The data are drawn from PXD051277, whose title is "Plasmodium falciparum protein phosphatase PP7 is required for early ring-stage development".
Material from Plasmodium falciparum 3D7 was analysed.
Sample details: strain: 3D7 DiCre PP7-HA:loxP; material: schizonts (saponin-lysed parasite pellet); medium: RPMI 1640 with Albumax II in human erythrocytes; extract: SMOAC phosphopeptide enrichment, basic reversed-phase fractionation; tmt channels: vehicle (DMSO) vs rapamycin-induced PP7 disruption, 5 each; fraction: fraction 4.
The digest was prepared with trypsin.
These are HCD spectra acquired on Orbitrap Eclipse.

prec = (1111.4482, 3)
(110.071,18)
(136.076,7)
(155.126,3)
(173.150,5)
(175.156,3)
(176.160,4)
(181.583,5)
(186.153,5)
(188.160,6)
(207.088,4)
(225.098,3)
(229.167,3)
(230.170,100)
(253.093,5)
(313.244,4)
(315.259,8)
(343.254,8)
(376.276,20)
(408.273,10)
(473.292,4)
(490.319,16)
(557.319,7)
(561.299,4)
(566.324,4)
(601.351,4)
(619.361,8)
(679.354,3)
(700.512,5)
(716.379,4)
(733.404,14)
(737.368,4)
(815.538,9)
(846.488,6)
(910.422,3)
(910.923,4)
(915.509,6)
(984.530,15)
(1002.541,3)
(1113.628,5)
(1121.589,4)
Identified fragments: y1 at 376.276; y2 at 490.319; y3 at 619.361; y4 at 733.404; y5 at 846.488; b1 at 343.254; b2 at 700.512; b3 at 815.538; b3++ at 408.273; y2-NH3 at 473.292; y3-H2O at 601.351; y4-NH3 at 716.379; y6-H3PO4 at 915.509; y7-H3PO4 at 1002.541; b6-H3PO4 at 1113.628; b6-H3PO4++ at 557.319; b8-H3PO4++ at 679.354; a1 at 315.259; internal HS-H2O at 207.088; internal HS at 225.098; internal DH at 253.093; imm. H at 110.071; imm. Y at 136.076; intact tag at 230.170
Peptide call: (tmt)-IK(tmt)DS(ph)NDEDDS(ph)Y(ph)DHSS(ph)INENK(tmt) - 0.75; or (tmt)-IK(tmt)DS(ph)NDEDDS(ph)YDHS(ph)S(ph)INENK(tmt) - 0.05; or (tmt)-IK(tmt)DS(ph)NDEDDSY(ph)DHS(ph)S(ph)INENK(tmt) - 0.05; or (tmt)-IK(tmt)DS(ph)NDEDDS(ph)Y(ph)DHS(ph)SINENK(tmt) - 0.05
The fragments leave the site open.
From protein: Transcription elongation factor SPT6, putative (PF3D7_1406200, Q8IM32); Residues: 390-409; Organism: Plasmodium falciparum